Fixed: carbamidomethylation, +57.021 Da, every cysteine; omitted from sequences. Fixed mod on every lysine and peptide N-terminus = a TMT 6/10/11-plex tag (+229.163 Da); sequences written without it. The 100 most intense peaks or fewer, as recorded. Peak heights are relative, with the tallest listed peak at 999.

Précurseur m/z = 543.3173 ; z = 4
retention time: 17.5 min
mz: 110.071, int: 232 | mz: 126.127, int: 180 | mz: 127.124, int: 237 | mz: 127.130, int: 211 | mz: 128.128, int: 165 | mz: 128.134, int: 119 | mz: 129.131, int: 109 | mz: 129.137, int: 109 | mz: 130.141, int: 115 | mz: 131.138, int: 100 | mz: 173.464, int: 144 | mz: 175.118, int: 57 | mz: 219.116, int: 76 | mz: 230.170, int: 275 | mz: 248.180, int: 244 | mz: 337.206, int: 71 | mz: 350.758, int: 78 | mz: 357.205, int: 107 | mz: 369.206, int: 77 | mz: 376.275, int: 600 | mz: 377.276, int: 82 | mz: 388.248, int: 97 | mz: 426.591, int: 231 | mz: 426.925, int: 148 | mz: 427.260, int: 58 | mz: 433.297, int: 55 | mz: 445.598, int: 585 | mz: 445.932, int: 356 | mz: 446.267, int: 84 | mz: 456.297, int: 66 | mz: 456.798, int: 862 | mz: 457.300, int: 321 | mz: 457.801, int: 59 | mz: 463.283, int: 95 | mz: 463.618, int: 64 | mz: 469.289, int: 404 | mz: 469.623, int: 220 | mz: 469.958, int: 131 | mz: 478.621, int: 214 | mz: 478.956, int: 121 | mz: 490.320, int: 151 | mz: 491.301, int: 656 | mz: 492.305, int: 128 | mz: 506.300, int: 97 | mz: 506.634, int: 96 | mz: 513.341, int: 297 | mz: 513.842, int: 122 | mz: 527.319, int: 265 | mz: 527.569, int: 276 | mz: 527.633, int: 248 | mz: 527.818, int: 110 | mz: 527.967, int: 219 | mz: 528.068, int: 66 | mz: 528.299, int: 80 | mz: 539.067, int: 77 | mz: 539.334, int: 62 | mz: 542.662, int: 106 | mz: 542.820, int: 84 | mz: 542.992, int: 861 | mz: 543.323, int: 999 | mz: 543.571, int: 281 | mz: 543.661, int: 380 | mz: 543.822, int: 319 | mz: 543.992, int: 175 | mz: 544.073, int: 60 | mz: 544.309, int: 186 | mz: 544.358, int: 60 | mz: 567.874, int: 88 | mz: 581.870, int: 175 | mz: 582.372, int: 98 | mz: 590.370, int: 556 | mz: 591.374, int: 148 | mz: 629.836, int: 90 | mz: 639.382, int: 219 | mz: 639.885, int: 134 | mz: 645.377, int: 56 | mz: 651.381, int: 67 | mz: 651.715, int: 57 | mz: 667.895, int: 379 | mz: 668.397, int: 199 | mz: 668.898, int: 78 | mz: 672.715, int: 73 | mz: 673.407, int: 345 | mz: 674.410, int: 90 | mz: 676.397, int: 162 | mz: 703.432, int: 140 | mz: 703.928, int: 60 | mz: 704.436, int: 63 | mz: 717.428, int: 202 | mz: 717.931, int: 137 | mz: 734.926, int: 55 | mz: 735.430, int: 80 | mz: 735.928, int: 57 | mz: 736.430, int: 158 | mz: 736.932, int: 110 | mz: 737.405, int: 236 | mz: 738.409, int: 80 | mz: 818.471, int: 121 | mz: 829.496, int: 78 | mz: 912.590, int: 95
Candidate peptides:
1) KIPDIHDGVM(ox)VDK [secure]
Molecular formula: C88[13C]12H167N20[15N]3O27S
Calculated monoisotopic mass: 2169.2436 Da
Mass error: -1.6 ppm
Backbone bonds with an ion: 10 of 12
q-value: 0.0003
From protein: Transmembrane protein (CTHT_0012080, G0S123)
Organism: Chaetomium thermophilum
Residues the ladder does not order: K1-I2, P3-D4
Assignments: 110.071 = immonium H, 126.127 = reporter ion, 127.124 = reporter ion, 127.130 = reporter ion, 128.128 = reporter ion, 128.134 = reporter ion, 129.131 = reporter ion, 129.137 = reporter ion, 130.141 = reporter ion, 131.138 = reporter ion, 230.170 = intact tag, 337.206 = y4-CH4SO++, 350.758 = b2++, 369.206 = y4++, 376.275 = y1, 377.276 = y1 iso1, 388.248 = b6+++, 426.591 = b7+++, 426.925 = b7+++ iso1, 427.260 = b7+++ iso2, 445.598 = b8+++, 445.932 = b8+++ iso1, 446.267 = b8+++ iso2, 456.798 = b4++, 457.300 = b4++ iso1, 457.801 = b4++ iso2, 478.621 = b9+++, 478.956 = b9+++ iso1, 491.301 = y2, 492.305 = y2 iso1, 513.341 = b5++, 513.842 = b5++ iso1, 527.319 = p-CH4SO++++, 527.569 = p-CH4SO++++ iso1, 527.633 = b10+++, 527.818 = p-CH4SO++++ iso2, 527.967 = b10+++ iso1, 528.068 = p-CH4SO++++ iso3, 528.299 = b10+++ iso2, 581.870 = b6++, 582.372 = b6++ iso1, 590.370 = y3, 591.374 = y3 iso1, 629.836 = y9++, 639.382 = b7++, 639.885 = b7++ iso1, 667.895 = b8++, 668.397 = b8++ iso1, 668.898 = b8++ iso2, 673.407 = y4-CH4SO, 674.410 = y4-CH4SO iso1, 717.428 = b9++, 717.931 = b9++ iso1, 737.405 = y4, 738.409 = y4 iso1, 829.496 = y6-CH4SO, 912.590 = b4

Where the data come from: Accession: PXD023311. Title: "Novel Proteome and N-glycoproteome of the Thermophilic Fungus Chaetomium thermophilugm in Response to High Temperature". The sample is from Thermochaetoides thermophila. Conditions of this sample: strain: CGMCC 3.17990; material: mycelium; medium: CCM medium; time: 3 days growth; temperature: 30, 50 and 55 °C mixed in one TMT set; fraction: 1. The proteins were cleaved with trypsin. Instrument: Q Exactive Plus, HCD.